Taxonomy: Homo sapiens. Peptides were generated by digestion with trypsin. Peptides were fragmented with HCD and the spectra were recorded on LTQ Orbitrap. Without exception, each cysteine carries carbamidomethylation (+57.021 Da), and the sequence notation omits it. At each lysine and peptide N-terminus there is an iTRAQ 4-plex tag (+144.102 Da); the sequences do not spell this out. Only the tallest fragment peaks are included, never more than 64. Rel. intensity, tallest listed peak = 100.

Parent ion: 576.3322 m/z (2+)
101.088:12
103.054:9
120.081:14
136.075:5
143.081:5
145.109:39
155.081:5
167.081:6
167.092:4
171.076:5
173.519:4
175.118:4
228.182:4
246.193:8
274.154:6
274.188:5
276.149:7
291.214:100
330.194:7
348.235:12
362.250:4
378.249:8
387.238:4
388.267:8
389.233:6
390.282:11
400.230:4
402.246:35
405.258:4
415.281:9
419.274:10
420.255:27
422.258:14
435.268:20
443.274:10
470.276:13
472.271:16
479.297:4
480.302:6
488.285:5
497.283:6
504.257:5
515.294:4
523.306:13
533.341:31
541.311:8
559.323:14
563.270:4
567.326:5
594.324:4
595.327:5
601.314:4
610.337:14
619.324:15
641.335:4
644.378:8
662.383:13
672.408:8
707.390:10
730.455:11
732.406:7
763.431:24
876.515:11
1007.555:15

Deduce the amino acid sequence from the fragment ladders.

With m/z 576.3322 and charge 2+, the precursor has a neutral mass of 1150.650 Da.

y series, C-terminal residue first, counted from water plus a proton (19.018):
y1 291.214: +272.196 = K(+144.10)
y2 420.255: +129.041 = E
y3 533.341: +113.086 = L/I
y4 662.383: +129.042 = E
y5 763.431: +101.048 = T
y6 876.515: +113.084 = L/I
Step from the final y ion to the whole peptide (MH+): 275.14 = M with the terminal +144.10

Reading the b ions from the N-terminus, with a proton (1.007) as the start:
b1 276.149: +275.142 = M with the terminal +144.10
b2 389.233: +113.084 = L/I
b4 619.324: +230.091 = a gap that may be E + T, or M + V (this step gives no order)
b5 732.406: +113.082 = L/I
Gap from the last b ion to MH+ - H2O: 401.24 = a gap that may be E + K(+144.10) (this step gives no order)

The matching sequence is MLTELEK, which has a calculated mass of 1150.651 Da. The mass differences alone cannot distinguish L from I.

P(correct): 0.99
Labelled peaks: y1 = 291.214, whole tag = 145.109, y2-H2O = 402.246, y3 = 533.341, y2 = 420.255, y5 = 763.431, b3-H2O = 472.271, b4 = 619.324, y4 = 662.383, y6 = 876.515, y4-H2O = 644.378, b5 = 732.406, b1 = 276.149, b2 = 389.233, precursor-H2O++ = 567.326, y1-NH3 = 274.188, b4-H2O = 601.314